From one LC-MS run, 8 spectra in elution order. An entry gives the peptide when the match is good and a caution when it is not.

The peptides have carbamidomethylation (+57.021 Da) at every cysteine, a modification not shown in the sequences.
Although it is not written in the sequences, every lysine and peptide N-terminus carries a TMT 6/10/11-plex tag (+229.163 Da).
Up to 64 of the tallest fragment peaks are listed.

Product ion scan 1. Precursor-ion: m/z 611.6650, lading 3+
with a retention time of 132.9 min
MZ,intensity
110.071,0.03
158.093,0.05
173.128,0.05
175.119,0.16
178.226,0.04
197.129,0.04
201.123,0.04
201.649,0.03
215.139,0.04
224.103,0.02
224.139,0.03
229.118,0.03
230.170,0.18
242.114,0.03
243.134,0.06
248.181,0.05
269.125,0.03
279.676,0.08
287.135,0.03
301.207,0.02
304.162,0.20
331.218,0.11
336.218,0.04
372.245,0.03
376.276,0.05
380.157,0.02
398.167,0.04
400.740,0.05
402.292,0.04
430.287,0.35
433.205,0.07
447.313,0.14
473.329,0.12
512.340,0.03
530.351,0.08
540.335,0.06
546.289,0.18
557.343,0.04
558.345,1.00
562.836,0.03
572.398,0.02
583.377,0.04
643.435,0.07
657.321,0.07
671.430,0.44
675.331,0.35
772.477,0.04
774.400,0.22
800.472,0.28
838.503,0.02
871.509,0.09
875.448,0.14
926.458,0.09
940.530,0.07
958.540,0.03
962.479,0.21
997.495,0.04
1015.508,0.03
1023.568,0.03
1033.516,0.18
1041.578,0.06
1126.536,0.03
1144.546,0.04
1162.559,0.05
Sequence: TVQIEASTVEIEER
How sure: 0.99
Runners-up: n/a
Mass error: +0.1 ppm
Bonds covered: 13 of 13
Taxon: Mus musculus
Matched peaks: 175.119 -> y1 +R, 304.162 -> y2 +E, 433.205 -> y3 +E, 546.289 -> y4 +I, 675.331 -> y5 +E, 774.400 -> y6 +V, 875.448 -> y7 +T, 962.479 -> y8 +S, 1033.516 -> y9 +A, 1162.559 -> y10 +E, 331.218 -> b1 +T, 430.287 -> b2 +V, 558.345 -> b3 +Q, 671.430 -> b4 +I, 800.472 -> b5 +E, 871.509 -> b6 +A, 958.540 -> b7 +S, 158.093 -> y1-NH3, 287.135 -> y2-NH3, 657.321 -> y5-H2O, 1015.508 -> y9-H2O, 1144.546 -> y10-H2O, 540.335 -> b3-H2O, 940.530 -> b7-H2O, 1041.578 -> b8-H2O, 402.292 -> a2, 530.351 -> a3, 643.435 -> a4, 772.477 -> a5, 173.128 -> internal TV-CO, 201.123 -> internal TV, 215.139 -> internal IE-CO, 229.118 -> internal VE, 243.134 -> internal IE, 230.170 -> cleaved tag

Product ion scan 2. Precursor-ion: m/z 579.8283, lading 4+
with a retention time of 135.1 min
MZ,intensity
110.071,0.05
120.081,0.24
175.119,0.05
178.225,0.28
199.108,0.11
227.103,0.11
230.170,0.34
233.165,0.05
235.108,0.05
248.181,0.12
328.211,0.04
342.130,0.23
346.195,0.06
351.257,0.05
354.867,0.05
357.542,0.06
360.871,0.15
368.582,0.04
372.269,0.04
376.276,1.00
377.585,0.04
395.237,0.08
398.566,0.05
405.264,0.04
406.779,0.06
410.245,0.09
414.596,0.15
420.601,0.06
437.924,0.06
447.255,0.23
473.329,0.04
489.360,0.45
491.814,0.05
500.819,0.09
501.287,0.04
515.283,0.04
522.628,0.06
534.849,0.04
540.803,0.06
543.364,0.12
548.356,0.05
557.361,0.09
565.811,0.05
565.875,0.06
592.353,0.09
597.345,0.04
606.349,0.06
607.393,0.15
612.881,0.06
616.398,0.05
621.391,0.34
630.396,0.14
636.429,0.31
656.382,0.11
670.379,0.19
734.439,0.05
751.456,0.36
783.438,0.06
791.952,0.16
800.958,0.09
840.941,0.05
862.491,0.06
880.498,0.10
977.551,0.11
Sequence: KRS[Phospho]TSLQPEDFIK
How sure: 0.80
Runners-up: KRSTS[Phospho]LQPEDFIK, 0.10; KRST[Phospho]SLQPEDFIK, 0.05
The site of the modification is ambiguous.
Taxon: Mus musculus
Matched peaks for the first candidate: 376.276 -> y1 +K, 489.360 -> y2 +I, 636.429 -> y3 +F, 751.456 -> y4 +D, 880.498 -> y5 +E, 977.551 -> y6 +P, 372.269 -> b2++ +KR, 606.349 -> b6++, 670.379 -> b7++ +Q, 447.255 -> b7+++, 840.941 -> b10++ +PED, 862.491 -> y5-H2O, 406.779 -> b3-H3PO4++, 500.819 -> b5-H3PO4++, 540.803 -> b5-H2O++, 557.361 -> b6-H3PO4++, 597.345 -> b6-H2O++, 621.391 -> b7-H3PO4++, 791.952 -> b10-H3PO4++, 199.108 -> internal PE-CO, 227.103 -> internal PE, 342.130 -> internal PED, 120.081 -> imm(F), 230.170 -> cleaved tag

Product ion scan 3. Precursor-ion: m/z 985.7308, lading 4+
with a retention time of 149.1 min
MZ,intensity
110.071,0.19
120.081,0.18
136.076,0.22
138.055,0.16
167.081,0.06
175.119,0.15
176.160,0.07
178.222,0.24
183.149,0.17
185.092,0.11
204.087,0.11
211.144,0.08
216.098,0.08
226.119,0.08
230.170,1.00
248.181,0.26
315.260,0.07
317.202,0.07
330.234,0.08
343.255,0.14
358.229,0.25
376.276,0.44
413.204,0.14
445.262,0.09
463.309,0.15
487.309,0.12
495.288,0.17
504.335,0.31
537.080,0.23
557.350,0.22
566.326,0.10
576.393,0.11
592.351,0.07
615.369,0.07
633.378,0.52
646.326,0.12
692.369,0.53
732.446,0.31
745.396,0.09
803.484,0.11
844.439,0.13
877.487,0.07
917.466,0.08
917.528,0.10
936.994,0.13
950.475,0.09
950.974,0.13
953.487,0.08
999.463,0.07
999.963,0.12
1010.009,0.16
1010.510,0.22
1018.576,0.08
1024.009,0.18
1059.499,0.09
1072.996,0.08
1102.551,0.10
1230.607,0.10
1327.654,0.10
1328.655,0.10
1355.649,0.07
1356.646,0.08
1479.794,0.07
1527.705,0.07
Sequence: QHAGS[Phospho]PPTDMRPAPTSGFPISDYTTTNAVEQK
How sure: 0.85
Runners-up: anything else, 0.15
Mass error: +0.6 ppm
Bonds covered: 13 of 31
Taxon: Mus musculus
Matched peaks: 376.276 -> y1 +K, 504.335 -> y2 +Q, 633.378 -> y3 +E, 732.446 -> y4 +V, 803.484 -> y5 +A, 917.528 -> y6 +N, 1018.576 -> y7 +T, 692.369 -> y10++ +YTT, 358.229 -> b1 +Q, 495.288 -> b2 +H, 566.326 -> b3 +A, 999.463 -> b17++, 1072.996 -> b18++ +F, 487.309 -> y2-NH3, 615.369 -> y3-H2O, 1102.551 -> b9-H3PO4, 950.475 -> b17-H3PO4++, 1024.009 -> b18-H3PO4++, 330.234 -> a1, 183.149 -> internal PI-CO, 211.144 -> internal PI, 216.098 -> internal TN, 413.204 -> internal PISD, 110.071 -> imm(H), 120.081 -> imm(F), 136.076 -> imm(Y), 230.170 -> cleaved tag, 950.974 -> b17-H3PO4++ isotope, 999.963 -> b17++ isotope

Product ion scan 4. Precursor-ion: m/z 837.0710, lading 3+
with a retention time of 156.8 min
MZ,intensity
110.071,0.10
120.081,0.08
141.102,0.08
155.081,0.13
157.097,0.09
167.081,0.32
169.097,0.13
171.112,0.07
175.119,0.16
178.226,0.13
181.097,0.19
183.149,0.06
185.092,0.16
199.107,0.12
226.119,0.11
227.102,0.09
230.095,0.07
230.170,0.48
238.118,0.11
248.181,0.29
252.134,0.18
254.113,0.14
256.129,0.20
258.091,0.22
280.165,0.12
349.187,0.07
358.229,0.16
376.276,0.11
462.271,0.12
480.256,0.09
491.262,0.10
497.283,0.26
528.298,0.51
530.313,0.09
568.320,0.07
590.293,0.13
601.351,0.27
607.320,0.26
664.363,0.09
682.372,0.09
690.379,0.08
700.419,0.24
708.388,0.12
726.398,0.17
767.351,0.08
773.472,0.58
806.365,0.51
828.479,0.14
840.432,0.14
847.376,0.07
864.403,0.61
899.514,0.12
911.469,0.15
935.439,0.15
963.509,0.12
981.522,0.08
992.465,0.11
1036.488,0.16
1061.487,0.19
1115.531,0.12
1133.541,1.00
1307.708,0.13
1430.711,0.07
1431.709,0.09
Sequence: QTS[Phospho]PTPASPSLPTAPCPFTSR
How sure: 0.80
Runners-up: QT[Phospho]SPTPASPSLPTAPCPFTSR, 0.15
The site of the modification is ambiguous.
Taxon: Mus musculus
Matched peaks for the first candidate: 175.119 -> y1 +R, 607.320 -> y5, 767.351 -> y6 +C, 864.403 -> y7 +P, 935.439 -> y8 +A, 1036.488 -> y9 +T, 1133.541 -> y10 +P, 1430.711 -> y13 +PSL, 358.229 -> b1 +Q, 992.465 -> b7, 590.293 -> y5-NH3, 847.376 -> y7-NH3, 1115.531 -> y10-H2O, 528.298 -> b3-H3PO4, 726.398 -> b5-H3PO4, 806.365 -> b5-H2O, 981.522 -> b8-H3PO4, 1061.487 -> b8-H2O, 141.102 -> internal PA-CO, 157.097 -> internal SP-CO, 167.081 -> internal SP-H2O, 169.097 -> internal PA, 171.112 -> internal PT-CO, 181.097 -> internal PT-H2O, 185.092 -> internal SP, 199.107 -> internal PT, 230.095 -> internal PC-CO, 238.118 -> internal PAS-H2O, 256.129 -> internal PAS, 258.091 -> internal PC, 120.081 -> imm(F), 230.170 -> cleaved tag, 1431.709 -> y13 isotope

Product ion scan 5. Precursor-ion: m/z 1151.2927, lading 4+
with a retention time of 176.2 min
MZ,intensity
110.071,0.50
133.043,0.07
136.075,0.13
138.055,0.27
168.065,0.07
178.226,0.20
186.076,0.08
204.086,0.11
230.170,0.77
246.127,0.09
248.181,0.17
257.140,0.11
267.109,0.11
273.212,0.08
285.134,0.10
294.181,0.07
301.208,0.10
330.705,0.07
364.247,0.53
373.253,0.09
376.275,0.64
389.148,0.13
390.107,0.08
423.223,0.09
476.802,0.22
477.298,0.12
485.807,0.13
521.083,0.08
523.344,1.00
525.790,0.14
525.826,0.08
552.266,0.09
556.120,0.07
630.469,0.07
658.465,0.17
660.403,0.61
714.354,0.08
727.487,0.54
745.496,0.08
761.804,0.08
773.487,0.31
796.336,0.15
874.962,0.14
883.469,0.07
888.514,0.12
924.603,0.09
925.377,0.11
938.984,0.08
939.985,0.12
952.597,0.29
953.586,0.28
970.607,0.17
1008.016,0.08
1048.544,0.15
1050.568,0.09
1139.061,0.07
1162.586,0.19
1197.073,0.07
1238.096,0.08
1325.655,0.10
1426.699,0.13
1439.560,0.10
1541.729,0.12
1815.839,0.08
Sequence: AKS[Phospho]PQPPVEEEDEHFDDTVVCLDTYNCDLHFK
How sure: 0.85
Runners-up: AKSPQPPVEEEDEHFDDT[Phospho]VVCLDTYNCDLHFK, 0.10
The site of the modification is ambiguous.
Mass error: +0.9 ppm
Bonds covered: 13 of 31
Taxon: Mus musculus
Matched peaks for the first candidate: 376.275 -> y1 +K, 523.344 -> y2 +F, 660.403 -> y3 +H, 330.705 -> y3++, 773.487 -> y4 +L, 888.514 -> y5 +D, 1048.544 -> y6 +C, 1162.586 -> y7 +N, 1325.655 -> y8 +Y, 1426.699 -> y9 +T, 1541.729 -> y10 +D, 301.208 -> b1 +A, 658.465 -> b2 +K, 1050.568 -> b5 +S[Phospho]PQ, 525.790 -> b5++, 727.487 -> b3-H3PO4, 364.247 -> b3-H3PO4++, 952.597 -> b5-H3PO4, 476.802 -> b5-H3PO4++, 938.984 -> b13-H3PO4++, 273.212 -> a1, 630.469 -> a2, 257.140 -> internal HF-CO, 267.109 -> internal EH, 285.134 -> internal HF, 294.181 -> internal PPV, 389.148 -> internal CLD, 390.107 -> internal NCD, 423.223 -> internal PPVE, 552.266 -> internal PPVEE, 110.071 -> imm(H), 133.043 -> imm(C(cam)), 136.075 -> imm(Y), 230.170 -> cleaved tag

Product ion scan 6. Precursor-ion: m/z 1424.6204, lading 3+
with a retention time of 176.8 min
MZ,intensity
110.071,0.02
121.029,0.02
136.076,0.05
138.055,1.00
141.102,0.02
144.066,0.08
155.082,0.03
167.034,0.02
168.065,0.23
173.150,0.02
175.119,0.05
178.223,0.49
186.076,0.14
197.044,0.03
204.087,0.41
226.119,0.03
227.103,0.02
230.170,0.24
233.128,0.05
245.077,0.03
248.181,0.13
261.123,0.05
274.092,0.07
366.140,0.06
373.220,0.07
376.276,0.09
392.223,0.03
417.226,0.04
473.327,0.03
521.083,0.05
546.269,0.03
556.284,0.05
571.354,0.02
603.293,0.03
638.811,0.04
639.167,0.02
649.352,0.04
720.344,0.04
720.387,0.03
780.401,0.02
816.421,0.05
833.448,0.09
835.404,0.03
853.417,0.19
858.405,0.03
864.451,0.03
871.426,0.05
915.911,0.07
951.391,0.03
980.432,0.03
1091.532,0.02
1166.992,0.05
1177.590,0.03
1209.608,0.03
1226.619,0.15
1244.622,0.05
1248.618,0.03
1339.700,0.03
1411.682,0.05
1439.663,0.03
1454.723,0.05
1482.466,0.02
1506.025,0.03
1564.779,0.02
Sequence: RANFDEENAYFEDEEEDSSNVDLPYIPAENS[Phospho]PTR
How sure: 0.98
Runners-up: n/a
Mass error: +1.5 ppm
Bonds covered: 13 of 33
Taxon: Mus musculus
Matched peaks: 175.119 -> y1 +R, 373.220 -> y3 +PT, 951.391 -> y8, 571.354 -> b3 +RAN, 833.448 -> b5 +FD, 417.226 -> b5++, 1091.532 -> b7 +EE, 546.269 -> b7++, 603.293 -> b8++ +N, 638.811 -> b9++ +A, 1439.663 -> b10 +Y, 720.344 -> b10++, 858.405 -> b12++ +FE, 915.911 -> b13++ +D, 980.432 -> b14++ +E, 1166.992 -> b17++ +EED, 556.284 -> y5-H3PO4, 853.417 -> y8-H3PO4, 1226.619 -> y11-H3PO4, 1339.700 -> y12-H3PO4, 1454.723 -> y13-H3PO4, 816.421 -> b5-NH3, 1411.682 -> a10, 136.076 -> imm(Y), 230.170 -> cleaved tag

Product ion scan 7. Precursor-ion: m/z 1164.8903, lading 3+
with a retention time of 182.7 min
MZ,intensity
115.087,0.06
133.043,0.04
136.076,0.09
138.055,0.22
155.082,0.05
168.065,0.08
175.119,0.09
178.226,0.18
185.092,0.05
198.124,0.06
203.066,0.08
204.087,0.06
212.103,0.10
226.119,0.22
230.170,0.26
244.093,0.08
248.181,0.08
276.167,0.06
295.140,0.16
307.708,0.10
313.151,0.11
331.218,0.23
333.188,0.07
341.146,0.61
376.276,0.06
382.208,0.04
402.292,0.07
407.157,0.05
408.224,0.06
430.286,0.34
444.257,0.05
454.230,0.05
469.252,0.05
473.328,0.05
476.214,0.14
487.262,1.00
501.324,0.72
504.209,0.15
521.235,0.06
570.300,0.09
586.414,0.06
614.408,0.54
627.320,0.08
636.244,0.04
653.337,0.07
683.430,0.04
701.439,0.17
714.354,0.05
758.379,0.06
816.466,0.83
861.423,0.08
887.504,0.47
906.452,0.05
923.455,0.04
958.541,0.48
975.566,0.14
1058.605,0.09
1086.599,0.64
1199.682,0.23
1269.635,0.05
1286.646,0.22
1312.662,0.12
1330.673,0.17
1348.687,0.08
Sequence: TVAISDAAQLPQDYCTTPGGTLFSTT[Phospho]PGGTR
How sure: 0.55
Runners-up: TVAISDAAQLPQDYCTT[Phospho]PGGTLFSTTPGGTR, 0.25; TVAISDAAQLPQDYCT[Phospho]TPGGTLFSTTPGGTR, 0.05; TVAISDAAQLPQDYCTTPGGT[Phospho]LFSTTPGGTR, 0.05
The site of the modification is ambiguous.
Taxon: Mus musculus
Matched peaks for the first candidate: 175.119 -> y1 +R, 276.167 -> y2 +T, 333.188 -> y3 +G, 487.262 -> y5 +PG, 331.218 -> b1 +T, 430.286 -> b2 +V, 501.324 -> b3 +A, 614.408 -> b4 +I, 701.439 -> b5 +S, 816.466 -> b6 +D, 887.504 -> b7 +A, 958.541 -> b8 +A, 1086.599 -> b9 +Q, 1199.682 -> b10 +L, 469.252 -> y5-H2O, 570.300 -> y6-H3PO4, 758.379 -> y8-H3PO4, 1330.673 -> y14-H3PO4, 683.430 -> b5-H2O, 402.292 -> a2, 473.328 -> a3, 586.414 -> a4, 1058.605 -> a9, 155.082 -> internal PG, 198.124 -> internal PQ-CO, 203.066 -> internal SD, 212.103 -> internal PGG, 226.119 -> internal PQ, 244.093 -> internal QD, 313.151 -> internal TPGG, 341.146 -> internal PQD, 407.157 -> internal QDY, 454.230 -> internal LPQD, 504.209 -> internal PQDY, 133.043 -> imm(C(cam)), 136.076 -> imm(Y), 230.170 -> cleaved tag

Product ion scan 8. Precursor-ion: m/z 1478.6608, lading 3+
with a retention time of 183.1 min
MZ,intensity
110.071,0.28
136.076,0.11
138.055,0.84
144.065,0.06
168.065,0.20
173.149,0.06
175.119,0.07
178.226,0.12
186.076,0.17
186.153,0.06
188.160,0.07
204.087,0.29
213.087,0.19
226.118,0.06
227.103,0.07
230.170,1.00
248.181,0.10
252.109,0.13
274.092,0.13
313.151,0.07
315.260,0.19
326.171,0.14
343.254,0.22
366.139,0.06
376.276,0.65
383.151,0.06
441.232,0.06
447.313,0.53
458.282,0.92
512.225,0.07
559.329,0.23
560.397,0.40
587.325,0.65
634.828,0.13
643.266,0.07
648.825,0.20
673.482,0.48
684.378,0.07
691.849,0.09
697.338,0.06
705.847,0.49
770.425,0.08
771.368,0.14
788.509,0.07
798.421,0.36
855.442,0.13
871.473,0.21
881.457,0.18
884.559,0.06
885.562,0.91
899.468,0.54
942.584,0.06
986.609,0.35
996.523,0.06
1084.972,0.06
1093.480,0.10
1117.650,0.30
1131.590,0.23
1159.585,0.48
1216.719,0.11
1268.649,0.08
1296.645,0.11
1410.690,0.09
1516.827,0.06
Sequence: IDEPNTPYHNMIGDDEDAYS[Phospho]DSEGNEVMTPDILAK
How sure: 0.50
Runners-up: IDEPNTPYHNMIGDDEDAYSDS[Phospho]EGNEVMTPDILAK, 0.40; IDEPNTPYHNMIGDDEDAY[Phospho]SDSEGNEVMTPDILAK, 0.10
The site of the modification is ambiguous.
Matched peaks for the first candidate: 376.276 -> y1 +K, 447.313 -> y2 +A, 560.397 -> y3 +L, 673.482 -> y4 +I, 788.509 -> y5 +D, 885.562 -> y6 +P, 986.609 -> y7 +T, 1117.650 -> y8 +M, 559.329 -> y8++, 1216.719 -> y9 +V, 1516.827 -> y12 +GNE, 343.254 -> b1 +I, 458.282 -> b2 +D, 587.325 -> b3 +E, 684.378 -> b4 +P, 798.421 -> b5 +N, 899.468 -> b6 +T, 996.523 -> b7 +P, 1159.585 -> b8 +Y, 1296.645 -> b9 +H, 648.825 -> b9++, 1410.690 -> b10 +N, 705.847 -> b10++, 771.368 -> b11++ +M, 1093.480 -> b17++, 881.457 -> b6-H2O, 697.338 -> b10-NH3++, 1084.972 -> b17-NH3++, 315.260 -> a1, 770.425 -> a5, 871.473 -> a6, 1131.590 -> a8, 1268.649 -> a9, 213.087 -> internal PD, 227.103 -> internal EP, 252.109 -> internal HN, 313.151 -> internal PNT, 326.171 -> internal PDI, 383.151 -> internal HNM, 512.225 -> internal PYHN, 643.266 -> internal PYHNM, 110.071 -> imm(H), 136.076 -> imm(Y), 230.170 -> cleaved tag

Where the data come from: The sample was prepared from Mus musculus. Phosphoproteomic comparison of IRE1 knockout mouse embryonic fibroblasts with knockout cells re-expressing HA-tagged IRE1, grown in 25 mM glucose medium. Biological replicates of both genotypes were TMT-labelled, pooled and analysed in a single multiplexed run after phosphopeptide enrichment. Lysis, trypsin digestion, TMT labelling, pooling, Fe-NTA phosphopeptide enrichment; nanoLC C18 180 min gradient on Orbitrap Fusion Lumos, DDA with HCD MS2 in Orbitrap. Conditions of this sample: strain: mouse embryonic fibroblasts; material: cells; medium: 25 mM glucose medium; extract: Fe-NTA phosphopeptide enrichment; mixed genotypes: IRE1 knockout and IRE1 knockout with IRE1-HA re-expression. Proteins were subjected to digestion with trypsin. The mass spectrometer used was Orbitrap Fusion Lumos, with HCD as the fragmentation method.